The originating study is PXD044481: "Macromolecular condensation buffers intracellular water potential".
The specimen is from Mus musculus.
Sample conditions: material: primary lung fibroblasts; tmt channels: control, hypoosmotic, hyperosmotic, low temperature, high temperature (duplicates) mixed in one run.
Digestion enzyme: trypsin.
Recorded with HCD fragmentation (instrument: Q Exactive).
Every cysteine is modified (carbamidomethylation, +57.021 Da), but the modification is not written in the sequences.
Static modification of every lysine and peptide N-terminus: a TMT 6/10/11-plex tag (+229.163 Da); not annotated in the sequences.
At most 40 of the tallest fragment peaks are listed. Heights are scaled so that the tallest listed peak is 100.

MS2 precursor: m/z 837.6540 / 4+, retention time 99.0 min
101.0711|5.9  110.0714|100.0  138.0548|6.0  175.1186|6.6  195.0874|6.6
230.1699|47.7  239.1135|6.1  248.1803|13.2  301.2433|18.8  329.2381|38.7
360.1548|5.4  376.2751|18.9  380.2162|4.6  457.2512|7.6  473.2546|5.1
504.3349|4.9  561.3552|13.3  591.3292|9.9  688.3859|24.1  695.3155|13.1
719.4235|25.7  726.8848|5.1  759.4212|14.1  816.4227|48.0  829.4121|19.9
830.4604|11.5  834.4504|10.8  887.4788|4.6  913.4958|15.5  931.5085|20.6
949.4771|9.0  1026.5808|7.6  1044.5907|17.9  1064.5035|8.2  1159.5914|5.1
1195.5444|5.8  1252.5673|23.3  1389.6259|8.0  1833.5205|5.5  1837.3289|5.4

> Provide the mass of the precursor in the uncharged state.
With 1.00728 as the proton mass, (m/z − 1.00728) × 4 = 3346.587 Da.

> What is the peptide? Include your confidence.
VPFDAATLHTSTAM[Oxidation]AAQHGMDDDGTGQK - 0.99

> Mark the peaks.
Imm-Q	101.0711
Imm-H	110.0714
int(HG)	195.0874
intact tag	230.1699
int(HT)	239.1135
a1+	301.2433
b1+	329.2381
int(PFD)	360.1548
y1+	376.2751
y2+	504.3349
y3+	561.3552
b9++	591.3292
b4+	688.3859
y11++	695.3155
y5+	719.4235
b12-H2O++	726.8848
b5+	759.4212
b6+	830.4604
y6+	834.4504
b7-H2O+	913.4958
b7+	931.5085
y7+	949.4771
b8-H2O+	1026.5808
b8+	1044.5907
y8+	1064.5035
y9+	1195.5444
y10+	1252.5673
y11+	1389.6259

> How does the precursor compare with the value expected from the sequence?
By calculation the m/z is 837.6564, which means an error of -2.8 ppm.

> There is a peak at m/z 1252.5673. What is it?
The ion y10+ accounts for m/z 1252.5673: the last 10 residues (GMDDDGTGQK), charge 1+.